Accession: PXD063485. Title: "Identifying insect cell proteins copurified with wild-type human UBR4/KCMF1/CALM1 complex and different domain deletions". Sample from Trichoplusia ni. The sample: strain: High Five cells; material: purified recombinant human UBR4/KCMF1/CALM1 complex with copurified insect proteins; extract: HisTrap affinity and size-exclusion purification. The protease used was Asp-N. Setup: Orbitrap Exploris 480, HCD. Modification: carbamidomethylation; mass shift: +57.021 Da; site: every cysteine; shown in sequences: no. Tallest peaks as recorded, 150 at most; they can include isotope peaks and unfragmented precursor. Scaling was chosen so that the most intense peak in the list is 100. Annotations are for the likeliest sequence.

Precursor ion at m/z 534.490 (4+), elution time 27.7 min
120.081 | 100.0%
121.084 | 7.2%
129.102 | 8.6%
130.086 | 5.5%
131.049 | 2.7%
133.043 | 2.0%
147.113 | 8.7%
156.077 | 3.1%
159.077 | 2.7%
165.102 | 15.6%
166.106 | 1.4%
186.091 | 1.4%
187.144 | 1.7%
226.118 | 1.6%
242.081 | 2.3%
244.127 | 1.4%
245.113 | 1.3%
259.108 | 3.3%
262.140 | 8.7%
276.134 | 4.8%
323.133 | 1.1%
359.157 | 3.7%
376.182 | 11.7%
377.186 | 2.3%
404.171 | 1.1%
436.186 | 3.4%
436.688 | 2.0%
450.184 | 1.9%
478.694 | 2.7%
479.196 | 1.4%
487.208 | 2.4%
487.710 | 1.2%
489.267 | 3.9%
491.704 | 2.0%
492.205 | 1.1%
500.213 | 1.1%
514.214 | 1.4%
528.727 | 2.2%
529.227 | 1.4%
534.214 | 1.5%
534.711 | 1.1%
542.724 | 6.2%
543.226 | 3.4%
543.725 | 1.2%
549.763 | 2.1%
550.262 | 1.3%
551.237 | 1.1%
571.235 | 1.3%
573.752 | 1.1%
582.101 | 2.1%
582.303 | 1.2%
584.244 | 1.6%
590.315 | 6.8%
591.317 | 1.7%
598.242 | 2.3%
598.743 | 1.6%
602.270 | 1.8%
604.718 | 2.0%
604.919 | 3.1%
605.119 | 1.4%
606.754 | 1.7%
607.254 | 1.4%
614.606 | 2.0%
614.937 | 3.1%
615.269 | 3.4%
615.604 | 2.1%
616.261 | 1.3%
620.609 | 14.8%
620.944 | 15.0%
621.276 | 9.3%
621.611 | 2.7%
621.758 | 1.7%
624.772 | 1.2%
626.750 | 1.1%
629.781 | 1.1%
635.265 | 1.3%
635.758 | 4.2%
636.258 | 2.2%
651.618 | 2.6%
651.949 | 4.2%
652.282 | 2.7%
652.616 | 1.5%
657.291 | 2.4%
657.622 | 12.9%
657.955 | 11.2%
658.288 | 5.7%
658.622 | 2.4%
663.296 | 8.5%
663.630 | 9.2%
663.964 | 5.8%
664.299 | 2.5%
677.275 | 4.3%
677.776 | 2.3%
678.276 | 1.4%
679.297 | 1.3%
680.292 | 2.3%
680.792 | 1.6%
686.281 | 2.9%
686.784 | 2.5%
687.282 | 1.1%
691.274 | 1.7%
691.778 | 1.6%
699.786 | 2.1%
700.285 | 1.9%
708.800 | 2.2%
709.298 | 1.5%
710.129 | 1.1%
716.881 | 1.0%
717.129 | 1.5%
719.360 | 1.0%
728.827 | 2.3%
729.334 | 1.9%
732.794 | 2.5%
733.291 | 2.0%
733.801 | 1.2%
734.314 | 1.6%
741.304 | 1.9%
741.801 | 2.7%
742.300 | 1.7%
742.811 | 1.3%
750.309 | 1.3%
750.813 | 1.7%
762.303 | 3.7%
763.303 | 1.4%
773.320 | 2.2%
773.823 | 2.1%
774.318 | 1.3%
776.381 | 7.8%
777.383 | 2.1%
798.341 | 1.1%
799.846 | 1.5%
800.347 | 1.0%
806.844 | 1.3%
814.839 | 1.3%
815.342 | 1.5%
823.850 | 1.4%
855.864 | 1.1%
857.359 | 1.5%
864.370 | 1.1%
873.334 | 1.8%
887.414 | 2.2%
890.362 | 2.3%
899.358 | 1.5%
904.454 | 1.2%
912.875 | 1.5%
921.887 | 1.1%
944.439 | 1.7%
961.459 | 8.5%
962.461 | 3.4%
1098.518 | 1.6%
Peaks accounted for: {"147.11": "y1", "262.14": "y2", "376.18": "y3", "489.27": "y4", "590.32": "y5", "719.36": "y6", "776.38": "y7", "961.46": "y9", "1098.52": "y10", "549.76": "y10++", "629.78": "y11++", "728.83": "y13++", "620.61": "y16+++", "663.30": "y17+++", "276.13": "b2", "679.30": "b5", "616.26": "b10++", "680.29": "b11++", "708.80": "b12++", "773.32": "b13++", "823.85": "b14++", "129.10": "y1-H2O", "130.09": "y1-NH3", "244.13": "y2-H2O", "245.11": "y2-NH3", "359.16": "y3-NH3", "887.41": "y8-NH3", "944.44": "y9-NH3", "259.11": "b2-NH3", "814.84": "b14-H2O++", "404.17": "internal-SRC", "120.08": "imm. F", "133.04": "imm. C(cam)", "121.08": "imm. F 13C", "377.19": "y3 13C", "550.26": "y10++ 13C", "591.32": "y5 13C", "620.94": "y16+++ 13C", "621.28": "y16+++ 13C2", "621.61": "y16+++ 13C3", "663.63": "y17+++ 13C", "663.96": "y17+++ 13C2", "664.30": "y17+++ 13C3", "680.79": "b11++ 13C", "709.30": "b12++ 13C", "729.33": "y13++ 13C", "773.82": "b13++ 13C", "774.32": "b13++ 13C2", "777.38": "y7 13C", "815.34": "b14-H2O++ 13C", "962.46": "y9 13C"}
Match: FQSRCPTCHGQGETINDK [0.99]
Chemical formula: C86H135N29O31S2
Explained intensity: 57%
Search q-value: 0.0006
Protein match: DnaJ homolog subfamily A member 2-like (LOC113501015, A0A7E5WAV9)
Protein positions: 176-193
Protein's organism: Trichoplusia ni
Precursor neutral mass: 2133.931 Da